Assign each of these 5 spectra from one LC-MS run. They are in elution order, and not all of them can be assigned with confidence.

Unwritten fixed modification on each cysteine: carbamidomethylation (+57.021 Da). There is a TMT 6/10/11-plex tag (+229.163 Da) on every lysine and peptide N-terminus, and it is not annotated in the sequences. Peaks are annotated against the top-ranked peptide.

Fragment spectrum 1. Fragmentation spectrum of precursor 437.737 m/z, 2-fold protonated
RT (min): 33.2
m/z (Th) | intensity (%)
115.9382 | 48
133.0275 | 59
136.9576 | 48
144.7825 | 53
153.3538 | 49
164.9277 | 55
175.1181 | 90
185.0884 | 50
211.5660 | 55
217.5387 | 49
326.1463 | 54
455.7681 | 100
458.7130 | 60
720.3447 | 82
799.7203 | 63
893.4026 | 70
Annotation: no assignments
Ranking: unidentified

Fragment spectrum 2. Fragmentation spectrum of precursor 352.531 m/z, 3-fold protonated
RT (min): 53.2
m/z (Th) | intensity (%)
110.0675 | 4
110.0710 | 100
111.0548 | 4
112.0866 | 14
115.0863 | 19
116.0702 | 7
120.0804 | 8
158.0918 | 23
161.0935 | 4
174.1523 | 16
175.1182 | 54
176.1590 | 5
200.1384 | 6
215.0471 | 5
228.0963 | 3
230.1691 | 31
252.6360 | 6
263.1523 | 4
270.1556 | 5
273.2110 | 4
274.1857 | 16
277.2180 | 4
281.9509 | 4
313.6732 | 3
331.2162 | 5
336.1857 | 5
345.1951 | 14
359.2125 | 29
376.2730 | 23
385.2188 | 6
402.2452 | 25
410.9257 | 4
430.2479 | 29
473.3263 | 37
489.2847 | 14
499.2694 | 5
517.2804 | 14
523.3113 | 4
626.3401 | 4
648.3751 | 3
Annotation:
110.07	Imm-H
112.09	Imm-R-NH3
158.09	y1-NH3
175.12	y1
230.17	whole tag
270.16	y4^2+
274.19	y2
313.67	y5^2+
331.22	a1
359.21	b1
385.22	y3-NH3
402.25	y3
430.25	b2
489.28	a3
499.27	b3-H2O
517.28	b3
626.34	y5
Ranking:
  EASHQVR | 95%
Share of listed intensity explained: 66%
Cleavages seen: 6 of 6
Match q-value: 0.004

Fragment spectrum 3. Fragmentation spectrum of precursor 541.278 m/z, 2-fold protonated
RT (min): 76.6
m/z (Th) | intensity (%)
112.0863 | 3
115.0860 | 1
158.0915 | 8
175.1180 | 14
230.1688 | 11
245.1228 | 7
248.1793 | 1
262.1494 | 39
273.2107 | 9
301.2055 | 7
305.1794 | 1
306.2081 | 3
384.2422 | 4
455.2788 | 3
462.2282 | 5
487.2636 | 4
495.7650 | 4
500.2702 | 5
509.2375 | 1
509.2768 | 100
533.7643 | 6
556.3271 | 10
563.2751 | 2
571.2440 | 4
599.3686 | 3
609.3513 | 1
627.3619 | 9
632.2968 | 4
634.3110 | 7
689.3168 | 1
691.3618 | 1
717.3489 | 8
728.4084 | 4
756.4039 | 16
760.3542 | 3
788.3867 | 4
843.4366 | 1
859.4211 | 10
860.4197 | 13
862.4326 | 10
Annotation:
112.09	Imm-R-NH3
158.09	y1-NH3
175.12	y1
230.17	whole tag
245.12	y2-NH3
262.15	y2
273.21	a1
301.21	b1
384.24	b2-CH4SO
455.28	b3-CH4SO
462.23	y4
509.28	precursor-CH4SO^2+
556.33	b4-CH4SO
563.28	y5
627.36	b5-CH4SO
634.31	y6
691.36	b5
717.35	y7-CH4SO
756.40	b6-CH4SO
843.44	b7-CH4SO
Ranking:
  AM(+15.99)ATAESR | 95%
Share of listed intensity explained: 76%
Cleavages seen: 7 of 7
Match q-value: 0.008

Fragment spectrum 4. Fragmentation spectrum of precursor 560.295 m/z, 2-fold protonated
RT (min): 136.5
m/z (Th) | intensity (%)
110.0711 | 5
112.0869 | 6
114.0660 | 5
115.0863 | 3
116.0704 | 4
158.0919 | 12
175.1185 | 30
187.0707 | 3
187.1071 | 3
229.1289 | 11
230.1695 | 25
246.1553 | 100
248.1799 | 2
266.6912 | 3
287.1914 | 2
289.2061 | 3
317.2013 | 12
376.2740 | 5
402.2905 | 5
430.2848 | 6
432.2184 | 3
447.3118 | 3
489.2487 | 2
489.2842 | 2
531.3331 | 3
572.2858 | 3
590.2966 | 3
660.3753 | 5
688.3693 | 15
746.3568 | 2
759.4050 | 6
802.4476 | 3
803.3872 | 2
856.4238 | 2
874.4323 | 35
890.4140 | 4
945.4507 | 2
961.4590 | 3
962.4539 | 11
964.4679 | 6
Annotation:
112.09	Imm-R-NH3
158.09	y1-NH3
175.12	y1
187.07	internal AD
229.13	y2-NH3
230.17	whole tag
246.16	y2
289.21	a1
317.20	b1
402.29	a2
430.28	b2
432.22	y4
531.33	a3
660.38	a4
688.37	b4
759.41	b5
803.39	y7
856.42	b6-H2O
874.43	b6
Ranking:
  SIEEADAR | 85%
Share of listed intensity explained: 79%
Cleavages seen: 6 of 7
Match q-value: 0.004

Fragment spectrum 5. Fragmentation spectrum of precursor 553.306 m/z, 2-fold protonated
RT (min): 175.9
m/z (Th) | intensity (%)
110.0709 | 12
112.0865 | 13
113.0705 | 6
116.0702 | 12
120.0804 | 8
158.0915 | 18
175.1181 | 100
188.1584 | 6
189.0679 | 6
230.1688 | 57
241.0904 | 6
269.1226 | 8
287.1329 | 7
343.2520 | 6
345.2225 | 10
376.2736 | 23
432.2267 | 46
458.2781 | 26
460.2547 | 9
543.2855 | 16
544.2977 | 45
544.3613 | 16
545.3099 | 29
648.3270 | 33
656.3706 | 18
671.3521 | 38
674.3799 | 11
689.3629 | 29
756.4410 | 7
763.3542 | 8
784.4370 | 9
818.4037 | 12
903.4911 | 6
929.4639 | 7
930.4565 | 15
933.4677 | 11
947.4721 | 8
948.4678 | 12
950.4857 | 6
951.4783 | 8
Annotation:
112.09	Imm-R-NH3
158.09	y1-NH3
175.12	y1
230.17	whole tag
345.22	y3
458.28	b2
543.29	y5-H2O
544.30	precursor-H2O^2+
545.31	b3
648.33	y6
818.40	b6
Ranking:
  EVSESGLR | 70%

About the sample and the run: Sampled organism(s): Chlamydomonas reinhardtii. The study asks how the kinase CDKL5 (LF5) is activated by LF2 and how its loss changes cilia in Chlamydomonas. Purified flagella from wild type and lf5 mutant cells, along with CDKL5 mutant and rescued strains, were compared by TMT-labelled proteomics and phosphoproteomics. Each run holds a TMT mix of several strains. Flagella proteins separated by SDS-PAGE, in-gel trypsin digestion, TMT 6-plex labelling, high-pH reversed-phase fractionation (8 fractions) or Fe-NTA phosphopeptide enrichment; nanoLC C18 on Q Exactive Plus or Orbitrap Fusion. Digestion of the proteins employed trypsin. The fragmentation method was HCD.